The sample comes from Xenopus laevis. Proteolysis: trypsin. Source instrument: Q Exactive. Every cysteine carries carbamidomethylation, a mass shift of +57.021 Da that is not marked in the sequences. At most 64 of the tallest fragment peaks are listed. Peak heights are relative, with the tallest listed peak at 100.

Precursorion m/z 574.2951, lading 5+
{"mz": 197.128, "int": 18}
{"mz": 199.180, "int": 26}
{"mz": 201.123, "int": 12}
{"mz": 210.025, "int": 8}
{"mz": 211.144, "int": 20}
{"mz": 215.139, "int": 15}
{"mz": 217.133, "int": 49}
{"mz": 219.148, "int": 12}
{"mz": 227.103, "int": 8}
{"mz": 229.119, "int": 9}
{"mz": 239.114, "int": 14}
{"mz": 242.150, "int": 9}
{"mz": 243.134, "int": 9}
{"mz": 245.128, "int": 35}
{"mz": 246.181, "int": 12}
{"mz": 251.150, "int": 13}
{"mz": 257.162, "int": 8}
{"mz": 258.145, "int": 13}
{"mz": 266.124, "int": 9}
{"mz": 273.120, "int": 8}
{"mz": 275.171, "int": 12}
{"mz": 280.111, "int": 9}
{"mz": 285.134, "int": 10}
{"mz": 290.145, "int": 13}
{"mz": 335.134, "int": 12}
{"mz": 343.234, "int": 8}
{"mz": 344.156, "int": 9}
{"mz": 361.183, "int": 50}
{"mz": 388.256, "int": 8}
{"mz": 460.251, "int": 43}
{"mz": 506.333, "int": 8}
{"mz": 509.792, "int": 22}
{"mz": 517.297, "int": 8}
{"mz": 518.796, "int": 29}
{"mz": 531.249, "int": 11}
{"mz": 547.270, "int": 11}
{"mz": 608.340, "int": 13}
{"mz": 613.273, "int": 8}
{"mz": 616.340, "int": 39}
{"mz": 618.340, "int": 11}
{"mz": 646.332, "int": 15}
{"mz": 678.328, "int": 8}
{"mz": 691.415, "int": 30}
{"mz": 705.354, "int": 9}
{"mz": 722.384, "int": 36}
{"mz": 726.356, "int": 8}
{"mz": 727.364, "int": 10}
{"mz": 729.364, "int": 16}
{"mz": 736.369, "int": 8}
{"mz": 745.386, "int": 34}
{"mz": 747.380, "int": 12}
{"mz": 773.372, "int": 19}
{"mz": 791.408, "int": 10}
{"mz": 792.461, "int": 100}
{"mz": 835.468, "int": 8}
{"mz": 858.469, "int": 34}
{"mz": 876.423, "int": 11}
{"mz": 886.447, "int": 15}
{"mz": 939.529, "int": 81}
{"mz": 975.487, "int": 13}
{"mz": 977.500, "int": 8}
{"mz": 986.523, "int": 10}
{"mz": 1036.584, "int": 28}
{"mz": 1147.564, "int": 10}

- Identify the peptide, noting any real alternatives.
  VFRNETLDATHLAEFHQIEGVVADR, 99%

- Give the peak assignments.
  219.148 a2 | 273.120 y2-NH3 | 290.145 y2 | 344.156 y3-NH3 | 361.183 y3 | 460.251 y4 | 517.297 b4 | 616.340 y6 | 618.340 a5 | 646.332 b5 | 726.356 b13-NH3²⁺ | 727.364 y7-H2O | 729.364 b6-H2O | 745.386 y7 | 747.380 b6 | 858.469 y8 | 975.487 b8 | 986.523 y9 | 1147.564 b10

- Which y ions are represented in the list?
  y2, y3, y4, y6, y7, y8 and y9.